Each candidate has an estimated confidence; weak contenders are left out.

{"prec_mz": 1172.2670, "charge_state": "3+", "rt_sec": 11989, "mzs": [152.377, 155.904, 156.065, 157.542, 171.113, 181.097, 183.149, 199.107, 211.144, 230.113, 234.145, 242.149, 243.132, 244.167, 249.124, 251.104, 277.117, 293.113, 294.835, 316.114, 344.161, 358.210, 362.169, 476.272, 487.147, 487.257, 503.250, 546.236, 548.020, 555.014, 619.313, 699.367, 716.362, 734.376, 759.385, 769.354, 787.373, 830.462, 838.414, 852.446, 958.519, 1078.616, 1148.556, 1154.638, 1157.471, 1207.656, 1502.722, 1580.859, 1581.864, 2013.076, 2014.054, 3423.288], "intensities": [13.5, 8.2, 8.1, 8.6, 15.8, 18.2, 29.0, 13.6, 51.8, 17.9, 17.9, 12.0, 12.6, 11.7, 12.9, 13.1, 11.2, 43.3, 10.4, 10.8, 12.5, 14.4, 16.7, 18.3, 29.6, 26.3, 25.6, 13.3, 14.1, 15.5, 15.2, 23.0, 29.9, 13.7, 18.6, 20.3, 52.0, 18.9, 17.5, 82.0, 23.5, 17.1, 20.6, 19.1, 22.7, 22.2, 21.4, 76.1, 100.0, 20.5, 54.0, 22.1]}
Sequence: LQNC(+57.02)TGIPLFETQPTYAPLYELITQFELSK, 90%
Chemical formula: C162H248N36O49S | Calculated monoisotopic mass: 3513.7742 Da | Precursor mass error: +1.4 ppm | From protein: Mediator of RNA polymerase II transcription subunit 1 (MED1, Q15648) | Neutral mass: 3513.779 Da | Residues whose order the peaks leave open: L1-Q2, N3-I7, P8-Q13, P14-A17, P18-Y20, T24-F26, E27-L28, S29-K30
Assignments:
1581.864  y13 iso1
852.446  y7
1580.859  y13
787.373  b7
716.362  int(PLFETQ)
487.257  int(PLFE)
503.250  int(PLYE)
1207.656  y10
1502.722  b13
2013.076  y17
759.385  a7
476.272  y4
234.145  y2
1078.616  y9
362.169  int(PTY)
358.210  int(PLF)
734.376  y6-NH3
344.161  int(PTY-H2O)
242.149  b2

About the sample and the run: Species sampled: Homo sapiens. Recorded for this sample: strain: HEK-293; material: cells; method: Q Exactive shotgun LC-MS/MS. enzyme=trypsin. Fragmented by HCD.